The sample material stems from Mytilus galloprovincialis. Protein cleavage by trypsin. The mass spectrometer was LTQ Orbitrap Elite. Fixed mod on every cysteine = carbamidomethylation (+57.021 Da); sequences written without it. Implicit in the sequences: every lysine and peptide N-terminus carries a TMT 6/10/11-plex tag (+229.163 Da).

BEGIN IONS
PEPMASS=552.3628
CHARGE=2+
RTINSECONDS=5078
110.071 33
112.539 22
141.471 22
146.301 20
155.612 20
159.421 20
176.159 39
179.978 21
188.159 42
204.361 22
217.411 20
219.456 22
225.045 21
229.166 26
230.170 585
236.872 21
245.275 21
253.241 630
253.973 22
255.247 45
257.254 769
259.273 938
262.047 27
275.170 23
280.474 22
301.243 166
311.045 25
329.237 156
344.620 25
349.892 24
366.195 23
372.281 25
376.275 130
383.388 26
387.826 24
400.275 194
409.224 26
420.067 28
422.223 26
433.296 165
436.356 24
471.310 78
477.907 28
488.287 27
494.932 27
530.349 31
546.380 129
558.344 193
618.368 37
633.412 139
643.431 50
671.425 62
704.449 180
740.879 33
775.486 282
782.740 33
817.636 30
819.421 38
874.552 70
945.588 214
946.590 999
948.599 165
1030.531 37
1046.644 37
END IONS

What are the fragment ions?
y_1 +K	376.275
y_2 +G	433.296
y_3 +L	546.380
y_4 +S	633.412
y_5 +A	704.449
y_6 +A	775.486
b_1 +V	329.237
b_2 +A	400.275
b_3 +A	471.310
b_4 +S	558.344
b_5 +L	671.425
a_1	301.243
a_2	372.281
a_4	530.349
a_5	643.431
cleaved tag	230.170

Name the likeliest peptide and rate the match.
#1 VAASLGK 0.99